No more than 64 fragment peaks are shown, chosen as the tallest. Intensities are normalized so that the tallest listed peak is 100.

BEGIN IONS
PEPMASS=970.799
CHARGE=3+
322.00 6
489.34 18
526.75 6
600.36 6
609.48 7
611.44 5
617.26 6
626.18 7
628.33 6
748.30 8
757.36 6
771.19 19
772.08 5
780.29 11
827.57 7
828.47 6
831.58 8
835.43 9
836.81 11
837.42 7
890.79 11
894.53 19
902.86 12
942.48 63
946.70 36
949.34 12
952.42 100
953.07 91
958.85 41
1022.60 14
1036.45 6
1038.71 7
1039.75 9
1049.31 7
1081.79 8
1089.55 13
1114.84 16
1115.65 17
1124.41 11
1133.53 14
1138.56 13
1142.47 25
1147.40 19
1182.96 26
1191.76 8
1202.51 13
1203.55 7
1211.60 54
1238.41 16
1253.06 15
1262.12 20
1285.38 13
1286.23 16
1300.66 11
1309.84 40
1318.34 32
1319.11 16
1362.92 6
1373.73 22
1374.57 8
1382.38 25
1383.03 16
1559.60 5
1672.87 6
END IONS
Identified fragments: 489.34 = y4 | 617.26 = y5 | 748.30 = y6 | 835.43 = y7 | 949.34 = y8 | 1036.45 = y9 | 1238.41 = y11 | 1142.47 = y21^2+ | 827.57 = b7 | 942.48 = b8 | 1089.55 = b9 | 1373.73 = b12 | 1559.60 = b14 | 780.29 = b14^2+ | 1672.87 = b15 | 836.81 = b15^2+ | 894.53 = b16^2+ | 1038.71 = b19^2+ | 1081.79 = b20^2+ | 1147.40 = b21^2+ | 1211.60 = b22^2+ | 1262.12 = b23^2+ | 1318.34 = b24^2+ | 1383.03 = b25^2+ | 600.36 = y5-NH3 | 1133.53 = y21-H2O^2+ | 609.48 = b5-H2O | 1138.56 = b21-H2O^2+ | 1202.51 = b22-H2O^2+ | 1253.06 = b23-H2O^2+ | 1309.84 = b24-H2O^2+ | 1374.57 = b12 isotope
Peptide call: RLLEDGE[Methyl]DFNLGDALDSSNSMQTIQK
How sure: uncertain, 45%
Not ruled out: RLLE[Methyl]DGEDFNLGDALDSSNSMQTIQK (outside chance, 20%); RLLEDGED[Methyl]FNLGDALDSSNSMQTIQK (outside chance, 15%); R[Methyl]LLEDGEDFNLGDALDSSNSMQTIQK (outside chance, 5%)
Neutral mass: 2909.375 Da

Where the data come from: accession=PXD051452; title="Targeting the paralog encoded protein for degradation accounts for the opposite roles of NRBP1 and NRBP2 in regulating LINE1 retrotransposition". Organism: Homo sapiens. Recorded for this sample: strain: MCF-7; material: cells; extract: immunoprecipitate, in-gel trypsin digest. The digest was prepared with trypsin. MS2 resolution: low (0.5 m/z tolerance).